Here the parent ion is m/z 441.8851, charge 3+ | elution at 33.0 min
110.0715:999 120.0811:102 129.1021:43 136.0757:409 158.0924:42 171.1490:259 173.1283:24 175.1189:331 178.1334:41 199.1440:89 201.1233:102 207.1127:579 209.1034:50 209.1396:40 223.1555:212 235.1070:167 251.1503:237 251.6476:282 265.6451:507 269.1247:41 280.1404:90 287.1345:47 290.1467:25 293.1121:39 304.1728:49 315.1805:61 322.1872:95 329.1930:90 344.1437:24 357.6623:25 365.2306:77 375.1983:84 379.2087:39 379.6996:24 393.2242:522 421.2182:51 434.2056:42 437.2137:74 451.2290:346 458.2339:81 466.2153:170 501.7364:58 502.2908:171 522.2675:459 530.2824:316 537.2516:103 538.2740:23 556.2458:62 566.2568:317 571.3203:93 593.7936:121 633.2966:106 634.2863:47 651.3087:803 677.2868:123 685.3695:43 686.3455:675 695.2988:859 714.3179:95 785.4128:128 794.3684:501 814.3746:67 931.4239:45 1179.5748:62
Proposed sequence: HLAAHVEDFER [0.99]
Mods: none | Elemental formula: C58H86N18O18 | Monoisotopic mass: 1322.6367 Da | Explained intensity: 57% | Protein match: Inositol polyphosphate 5-phosphatase OCRL (OCRL, Q01968) | Protein positions: 375-385 | Observed mass: 1322.633 Da | Stretches of unproven order: F9-E10
Annotation:
mz,ion
110.0715,immonium H
120.0811,immonium F
158.0924,y1-17
175.1189,y1
209.1034,internal-AH
223.1555,a2
251.1503,b2
265.6451,b5^2+
280.1404,internal-AAH
287.1345,y2-17
304.1728,b3-18
315.1805,b6^2+
322.1872,b3
344.1437,internal-VED
365.2306,a4
379.2087,internal-AAHV
379.6996,b7^2+
393.2242,b4
434.2056,y3-17
437.2137,b8^2+
451.2290,y3
466.2153,y7^2+
501.7364,y8^2+
502.2908,a5
530.2824,b5
537.2516,y9^2+
566.2568,y4
593.7936,y10^2+
677.2868,y5-18
695.2988,y5
794.3684,y6
931.4239,y7

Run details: The sample was obtained from Homo sapiens. Tandem mass spectra were obtained by HCD.